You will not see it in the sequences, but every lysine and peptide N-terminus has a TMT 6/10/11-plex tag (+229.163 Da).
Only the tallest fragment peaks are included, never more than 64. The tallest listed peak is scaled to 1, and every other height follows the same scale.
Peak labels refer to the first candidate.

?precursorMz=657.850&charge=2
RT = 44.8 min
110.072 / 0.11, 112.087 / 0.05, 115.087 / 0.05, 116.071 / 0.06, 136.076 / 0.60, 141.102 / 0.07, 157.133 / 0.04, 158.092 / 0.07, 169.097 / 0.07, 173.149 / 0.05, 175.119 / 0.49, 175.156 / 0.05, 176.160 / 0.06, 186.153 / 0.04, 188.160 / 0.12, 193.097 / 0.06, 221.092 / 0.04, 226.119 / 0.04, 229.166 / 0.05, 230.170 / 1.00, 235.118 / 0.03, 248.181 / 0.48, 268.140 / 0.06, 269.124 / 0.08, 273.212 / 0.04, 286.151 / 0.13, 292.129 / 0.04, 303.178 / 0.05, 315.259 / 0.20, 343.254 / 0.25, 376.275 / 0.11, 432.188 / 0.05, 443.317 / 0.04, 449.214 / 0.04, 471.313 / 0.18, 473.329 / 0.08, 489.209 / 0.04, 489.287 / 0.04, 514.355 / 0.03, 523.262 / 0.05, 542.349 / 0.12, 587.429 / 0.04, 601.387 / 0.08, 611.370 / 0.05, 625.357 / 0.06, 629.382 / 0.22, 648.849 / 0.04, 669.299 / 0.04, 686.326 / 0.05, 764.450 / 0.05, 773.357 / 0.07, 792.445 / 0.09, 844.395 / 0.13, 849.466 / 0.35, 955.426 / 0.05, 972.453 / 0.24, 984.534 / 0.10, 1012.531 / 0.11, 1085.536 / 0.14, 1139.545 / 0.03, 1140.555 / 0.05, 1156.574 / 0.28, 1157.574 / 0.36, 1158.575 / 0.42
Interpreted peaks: {"175.119": "y1+ +R", "303.178": "y2+ +Q", "523.262": "y4+ +GY", "686.326": "y5+ +Y", "773.357": "y6+ +S", "844.395": "y7+ +A", "972.453": "y8+ +Q", "343.254": "b1+ +L", "471.313": "b2+ +Q", "542.349": "b3+ +A", "629.382": "b4+ +S", "792.445": "b5+ +Y", "849.466": "b6+ +G", "1012.531": "b7+ +Y", "158.092": "y1-NH3+", "286.151": "y2-NH3+", "449.214": "y3-NH3+", "669.299": "y5-NH3+", "955.426": "y8-NH3+", "611.370": "b4-H2O+", "315.259": "a1+", "443.317": "a2+", "514.355": "a3+", "601.387": "a4+", "764.450": "a5+", "984.534": "a7+", "648.849": "precursor-H2O++", "193.097": "YG-CO internal", "221.092": "YG internal", "292.129": "YQ internal", "112.087": "imm R-NH3", "136.076": "imm Y", "230.170": "cleaved tag"}
Candidate peptides:
#1 LQASYGYQR (prob. 0.99)
Modifications: only the fixed ones
Formula: C56[13C]4H92N15[15N]O17
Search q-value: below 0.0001
Source protein: Spectrin alpha, erythrocytic 1 (SPTA1, F6ZK25)
Residues whose order the peaks leave open: none

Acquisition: This sample is of Equus caballus origin. Snap-frozen gluteal muscle in RIPA buffer; FASP trypsin digest; C18 desalting; TMT10 labelling, pooled; OFFGEL fractionation into 12 fractions; EASY-nLC 1200 C18 nano-LC; Q Exactive HF-X, top 20 HCD. The proteins underwent trypsin digestion.